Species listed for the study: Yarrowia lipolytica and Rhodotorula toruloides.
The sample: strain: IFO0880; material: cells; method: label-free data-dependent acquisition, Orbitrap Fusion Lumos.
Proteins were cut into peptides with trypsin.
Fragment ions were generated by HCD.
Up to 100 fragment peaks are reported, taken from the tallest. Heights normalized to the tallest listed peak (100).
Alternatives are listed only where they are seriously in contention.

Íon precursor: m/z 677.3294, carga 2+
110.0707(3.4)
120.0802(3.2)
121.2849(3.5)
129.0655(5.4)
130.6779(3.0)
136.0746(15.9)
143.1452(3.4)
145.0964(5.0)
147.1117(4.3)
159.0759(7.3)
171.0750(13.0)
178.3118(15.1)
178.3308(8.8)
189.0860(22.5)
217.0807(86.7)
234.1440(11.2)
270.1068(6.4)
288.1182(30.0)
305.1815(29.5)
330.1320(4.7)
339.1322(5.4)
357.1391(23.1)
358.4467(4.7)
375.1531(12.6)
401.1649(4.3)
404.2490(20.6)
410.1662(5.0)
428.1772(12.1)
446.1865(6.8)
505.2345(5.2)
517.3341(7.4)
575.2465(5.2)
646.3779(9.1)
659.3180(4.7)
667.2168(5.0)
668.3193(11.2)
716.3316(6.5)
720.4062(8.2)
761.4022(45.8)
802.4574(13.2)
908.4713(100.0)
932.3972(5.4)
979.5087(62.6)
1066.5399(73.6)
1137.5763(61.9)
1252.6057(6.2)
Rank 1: TDASAFDELVASK
Reliability: near certain
Other candidates: none
Modified residues: none | Monoisotopic mass: 1352.6460 Da | Error: -1.3 ppm | Precursor neutral mass: 1352.644 Da | Order taken from the database: none
Assigned peaks: {"F immonium": 120.0802, "y1": 147.1117, "AS internal": 159.0759, "a2": 189.0860, "b2": 217.0807, "y2": 234.1440, "b3-H2O": 270.1068, "b3": 288.1182, "y3": 305.1815, "b4-H2O": 357.1391, "b4": 375.1531, "y4": 404.2490, "b5-H2O": 428.1772, "b5": 446.1865, "y5": 517.3341, "b6-H2O": 575.2465, "y6": 646.3779, "precursor-H2O++": 668.3193, "y7": 761.4022, "y8": 908.4713, "b9-H2O": 932.3972, "y9": 979.5087, "y10": 1066.5399, "y11": 1137.5763, "y12": 1252.6057}